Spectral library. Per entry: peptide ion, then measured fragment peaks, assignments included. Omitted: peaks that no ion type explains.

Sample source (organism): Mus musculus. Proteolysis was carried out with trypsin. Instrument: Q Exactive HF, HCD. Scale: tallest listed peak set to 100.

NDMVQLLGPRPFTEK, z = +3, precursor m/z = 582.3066
(101.071,23) "imm(Q)" | (102.055,27) "imm(E)" | (104.053,63) "imm(M)"
(120.081,62) "imm(F)" | (129.103,74) "y1-H2O" | (130.087,51) "y1-NH3"
(147.113,87) "y1" | (202.083,49) "a2" | (214.155,21) "internal QL-CO"
(228.134,44) "internal VQ" | (230.077,100) "b2" | (242.151,18) "internal QL"
(247.074,12) "internal DM" | (258.144,14) "y2-H2O" | (344.092,14) "b3-NH3"
(359.174,27) "internal MVQ" | (361.117,51) "b3" | (466.254,40) "y8++"
(522.795,30) "y9++" | (579.337,45) "y10++" | (621.325,13) "y5"
(634.367,31) "y11-H2O++" | (634.857,79) "y11-NH3++" | (643.369,99) "y11++"
(692.902,89) "y12++" | (758.422,44) "y13++" | (815.929,12) "y14++"
(853.424,13) "b8-H2O" | (874.475,28) "y7" | (931.500,98) "y8"
(1044.585,67) "y9" | (1157.669,40) "y10" | (1285.732,14) "y11"
Confidence: 99%

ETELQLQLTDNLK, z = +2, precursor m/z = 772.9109
(101.071,50) "imm(Q)" | (102.055,63) "a1" | (129.103,99) "y1-H2O"
(130.086,67) "y1-NH3" | (147.113,100) "y1" | (213.087,30) "b2-H2O"
(231.097,26) "b2" | (342.130,45) "b3-H2O" | (360.141,35) "b3"
(374.240,23) "y3" | (455.214,25) "b4-H2O" | (590.318,41) "y5"
(703.397,41) "y6" | (814.426,28) "y7-NH3" | (831.463,34) "y7"
(944.545,67) "y8" | (1055.583,28) "y9-NH3" | (1072.602,34) "y9"
Confidence: 99%

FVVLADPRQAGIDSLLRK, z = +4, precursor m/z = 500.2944
(120.081,100) "imm(F)" | (129.102,6) "y1-H2O" | (130.087,6) "y1-NH3"
(147.113,12) "y1" | (157.134,3) "internal LA-CO" | (185.129,2) "internal LA"
(185.165,16) "internal VL-CO" | (213.160,8) "internal VL" | (219.149,27) "a2"
(247.145,15) "b2" | (300.156,2) "internal LAD" | (308.711,5) "y5++"
(346.213,4) "b3" | (366.224,3) "y6++" | (399.224,2) "internal VLAD"
(416.299,4) "y3" | (451.937,16) "y12+++" | (510.281,7) "internal PRQAG"
(529.383,2) "y4" | (616.417,7) "y5" | (623.364,2) "internal PRQAGI"
(668.394,2) "y12-H2O++" | (668.896,6) "y12-NH3++" | (677.403,58) "y12++"
(731.441,8) "y6" | (770.436,7) "y14++" | (770.939,8) "y14++ iso1"
(826.975,7) "y15++"
Confidence: 99%